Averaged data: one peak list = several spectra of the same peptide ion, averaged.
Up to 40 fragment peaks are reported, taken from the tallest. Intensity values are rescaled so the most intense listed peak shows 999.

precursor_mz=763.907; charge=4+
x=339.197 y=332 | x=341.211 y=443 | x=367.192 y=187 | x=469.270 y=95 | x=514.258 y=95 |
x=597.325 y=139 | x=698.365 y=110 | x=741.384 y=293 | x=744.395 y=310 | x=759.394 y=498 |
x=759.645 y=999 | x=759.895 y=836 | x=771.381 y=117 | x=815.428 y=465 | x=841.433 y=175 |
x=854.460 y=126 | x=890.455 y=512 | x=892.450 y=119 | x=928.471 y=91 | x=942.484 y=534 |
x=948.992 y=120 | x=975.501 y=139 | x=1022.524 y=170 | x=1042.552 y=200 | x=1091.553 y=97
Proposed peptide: QVGVFLDLHFINKPELC[+57.0215]VQAFQQPPK
Conf.: 99%
Order not shown by the fragments: G3-V4, L6-D7, L8-H9, N12-K13, P14-C17, V18-Q19, P24-K26
Ion assignments:
| m/z | ion |
|---|---|
| 341.211 | y3 |
| 469.270 | y4 |
| 597.325 | y5 |
| 744.395 | y6 |
| 815.428 | y7 |
| 1042.552 | y9 |
| 771.381 | y13^2 |
| 892.450 | y15^2 |
| 948.992 | y16^2 |
| 1022.524 | y17^2 |
| 841.433 | y21^3 |
| 890.455 | y22^3 |
| 942.484 | y24^3 |
| 975.501 | y25^3 |
| 759.394 | b7 |
| 367.192 | b4-17 |
| 514.258 | b5-17 |
| 741.384 | b7-18 |
| 854.460 | b8-18 |
| 759.645 | precursor-17^4 |
| 759.895 | precursor-17^4 M+1 |

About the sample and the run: Biological source: Zea mays. Peptides were fragmented with CID.